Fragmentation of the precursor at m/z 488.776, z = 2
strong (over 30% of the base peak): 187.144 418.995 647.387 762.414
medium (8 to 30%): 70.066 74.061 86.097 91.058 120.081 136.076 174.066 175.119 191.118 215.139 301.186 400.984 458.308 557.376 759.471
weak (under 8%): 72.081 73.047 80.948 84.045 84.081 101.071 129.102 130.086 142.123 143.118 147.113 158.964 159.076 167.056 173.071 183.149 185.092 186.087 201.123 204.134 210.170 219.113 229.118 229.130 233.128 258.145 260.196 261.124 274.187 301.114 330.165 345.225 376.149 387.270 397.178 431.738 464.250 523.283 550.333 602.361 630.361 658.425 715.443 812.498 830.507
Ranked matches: {"TIDPYIVR": "99%"}
Intensity explained: 55%
Cleavages seen: 6 of 7
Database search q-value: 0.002
Species: Candidatus Nitrosocaldus
Specificity: one end was not made by the enzyme
Marked peaks:
mz,ion
175.119,y1
274.187,y2
387.270,y3
550.333,y4
647.387,y5
762.414,y6
215.139,b2
330.165,b3
630.361,y5-NH3
74.061,a1
187.144,a2
201.123,internal ID-CO
229.118,internal ID
233.128,internal PY-CO
261.124,internal PY
376.149,internal DPY
70.066,imm. P
72.081,imm. V
86.097,imm. L/I
136.076,imm. Y

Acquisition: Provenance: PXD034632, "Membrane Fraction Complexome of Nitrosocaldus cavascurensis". The sample was taken from Candidatus Nitrosocaldus cavascurensis. Sample details: material: cell membrane fraction; medium: freshwater medium with 1 mM ammonium chloride and 1 mM pyruvate; setting: bioreactor batch culture at 68 °C, pH 7.0; extract: n-dodecyl-beta-D-maltoside solubilized membrane proteins, blue-native PAGE gel bands. Proteolysis: trypsin. The instrument used was Q Exactive HF. Fragments with a clear isotope pattern were recalculated as singly charged ions.